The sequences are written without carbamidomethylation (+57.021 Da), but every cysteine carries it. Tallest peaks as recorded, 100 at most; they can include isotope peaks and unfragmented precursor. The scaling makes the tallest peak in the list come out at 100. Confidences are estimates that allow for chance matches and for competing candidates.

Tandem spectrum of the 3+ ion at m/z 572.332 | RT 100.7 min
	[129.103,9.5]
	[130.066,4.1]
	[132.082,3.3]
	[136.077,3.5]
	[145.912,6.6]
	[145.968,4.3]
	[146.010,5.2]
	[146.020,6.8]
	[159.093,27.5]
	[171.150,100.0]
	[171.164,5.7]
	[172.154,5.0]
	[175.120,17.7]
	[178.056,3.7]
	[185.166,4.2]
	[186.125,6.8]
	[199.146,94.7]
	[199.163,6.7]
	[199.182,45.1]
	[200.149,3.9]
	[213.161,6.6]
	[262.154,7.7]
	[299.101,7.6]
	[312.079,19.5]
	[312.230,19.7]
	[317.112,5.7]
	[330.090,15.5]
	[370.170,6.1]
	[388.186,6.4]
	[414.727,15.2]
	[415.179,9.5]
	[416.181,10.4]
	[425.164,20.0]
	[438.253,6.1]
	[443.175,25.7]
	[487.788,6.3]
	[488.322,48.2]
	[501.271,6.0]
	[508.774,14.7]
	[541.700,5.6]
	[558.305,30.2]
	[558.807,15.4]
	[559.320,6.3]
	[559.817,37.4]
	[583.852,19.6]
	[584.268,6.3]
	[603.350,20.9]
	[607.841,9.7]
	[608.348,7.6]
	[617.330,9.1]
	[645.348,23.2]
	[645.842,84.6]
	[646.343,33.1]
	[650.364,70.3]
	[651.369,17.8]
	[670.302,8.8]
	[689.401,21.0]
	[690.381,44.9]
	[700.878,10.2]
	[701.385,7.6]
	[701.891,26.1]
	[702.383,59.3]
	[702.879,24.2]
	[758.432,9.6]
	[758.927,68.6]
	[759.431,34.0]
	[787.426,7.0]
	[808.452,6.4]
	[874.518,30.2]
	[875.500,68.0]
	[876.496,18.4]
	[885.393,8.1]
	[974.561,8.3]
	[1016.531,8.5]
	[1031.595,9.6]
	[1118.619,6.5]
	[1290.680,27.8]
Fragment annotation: 171.150 -> a2, 199.146 -> b2, 645.842 -> y13++, 758.927 -> y15++, 875.500 -> y8, 702.383 -> y14++, 488.322 -> y4, 690.381 -> y6, 559.817 -> y11++, 759.431 -> y15++ 13C, 646.343 -> y13++ 13C, 1290.680 -> y13, 702.879 -> y14++ 13C, 603.350 -> y5, 312.230 -> b3, 876.496 -> y8 13C, 175.120 -> y1, 1031.595 -> y10, 617.330 -> y12++, 974.561 -> y9, 262.154 -> y2, 186.125 -> int(GK), 213.161 -> int(VL), 1118.619 -> y11, 808.452 -> y16++, 388.186 -> int(GKSN[Deamidated]), 487.788 -> y9++, 438.253 -> y8++, 317.112 -> int(GDSG), 172.154 -> a2 13C, 185.166 -> int(VL-CO), 200.149 -> b2 13C
Plausible peptides:
#1 VVLIGDSGVGKSN[Deamidated]LLSR (99%)
Calculated monoisotopic mass: 1713.9625 Da; Intensity explained: 59%; Backbone bonds with an ion: 14 of 16; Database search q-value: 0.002; Neutral mass: 1713.974 Da

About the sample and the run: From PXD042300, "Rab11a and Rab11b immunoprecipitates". The sample originates from Homo sapiens. Sample details: strain: HEK293T; material: cell lysate immunoprecipitate; genotype: transient overexpression of 3xFLAG-RAB11B; treatment: pull-down bait: FLAG-RAB11B; extract: anti-FLAG M2 immunoprecipitate, SDS-PAGE in-gel trypsin digest. Protease for the digest: trypsin. Fragmentation: HCD; instrument: Q Exactive HF.